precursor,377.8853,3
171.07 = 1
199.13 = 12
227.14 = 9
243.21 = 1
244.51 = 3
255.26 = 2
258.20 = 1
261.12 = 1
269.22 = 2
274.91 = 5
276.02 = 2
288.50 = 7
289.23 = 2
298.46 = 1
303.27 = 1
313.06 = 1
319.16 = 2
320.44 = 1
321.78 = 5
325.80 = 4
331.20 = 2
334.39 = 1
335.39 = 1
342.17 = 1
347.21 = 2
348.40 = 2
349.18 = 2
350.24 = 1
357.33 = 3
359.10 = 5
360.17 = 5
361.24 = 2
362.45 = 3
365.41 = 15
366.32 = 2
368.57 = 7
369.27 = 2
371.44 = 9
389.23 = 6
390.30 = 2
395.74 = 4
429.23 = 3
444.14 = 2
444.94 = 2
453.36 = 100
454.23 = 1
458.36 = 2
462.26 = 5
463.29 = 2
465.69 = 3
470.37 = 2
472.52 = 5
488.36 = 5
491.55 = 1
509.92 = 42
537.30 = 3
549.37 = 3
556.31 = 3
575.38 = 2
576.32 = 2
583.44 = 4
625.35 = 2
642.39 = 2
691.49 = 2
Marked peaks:
429.23,y4+
576.32,y5+
691.49,y6+
395.74,y7++
453.36,y8++
509.92,y9++
227.14,b2+
556.31,b5+
199.13,a2+
Call: ILDVDFGKPK
Est. probability: 90%
Alternative assignments: -
Calculated mass: 1130.6336 Da; Precursor error: +0.5 ppm; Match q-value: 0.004; Precursor neutral mass: 1130.634 Da; Order taken from the database: G7-K10

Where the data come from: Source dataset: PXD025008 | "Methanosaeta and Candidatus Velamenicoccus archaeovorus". The sample: run type: fraction series; organism: Methanosaeta and Candidatus Velamenicoccus archaeovorus (enrichment culture); material: cells; medium: methanogenic medium with limonene as carbon source; fraction: gel slice 10. The sample was digested using trypsin. Fragmentation was carried out by CID, with LTQ Orbitrap Velos as the instrument. Fragment masses are of low resolution, good to about 0.5 m/z.